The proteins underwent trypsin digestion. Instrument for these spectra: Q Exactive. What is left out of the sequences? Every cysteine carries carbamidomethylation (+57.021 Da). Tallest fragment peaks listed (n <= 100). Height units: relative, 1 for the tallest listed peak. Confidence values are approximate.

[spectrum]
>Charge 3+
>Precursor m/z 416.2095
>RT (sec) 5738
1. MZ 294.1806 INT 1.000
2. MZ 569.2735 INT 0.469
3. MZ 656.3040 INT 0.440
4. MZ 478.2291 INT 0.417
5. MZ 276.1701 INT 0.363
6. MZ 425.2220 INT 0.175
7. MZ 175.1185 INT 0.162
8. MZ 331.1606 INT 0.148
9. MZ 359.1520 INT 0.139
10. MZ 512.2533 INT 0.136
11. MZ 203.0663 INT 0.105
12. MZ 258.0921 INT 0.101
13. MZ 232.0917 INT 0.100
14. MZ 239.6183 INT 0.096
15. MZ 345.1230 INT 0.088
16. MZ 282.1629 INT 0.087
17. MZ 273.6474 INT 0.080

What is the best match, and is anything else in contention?
FKSDISGSMFK 99%

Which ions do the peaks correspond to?
  203.0663 int SD
  232.0917 int SGS
  239.6183 b4 2+
  276.1701 b2
  294.1806 y2
  331.1606 b6-NH3 2+
  425.2220 y3
  478.2291 b4
  512.2533 y4
  569.2735 y5
  656.3040 y6

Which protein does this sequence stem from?
Glutamine synthetase (glnA, Q9HU65), residues 141 to 151.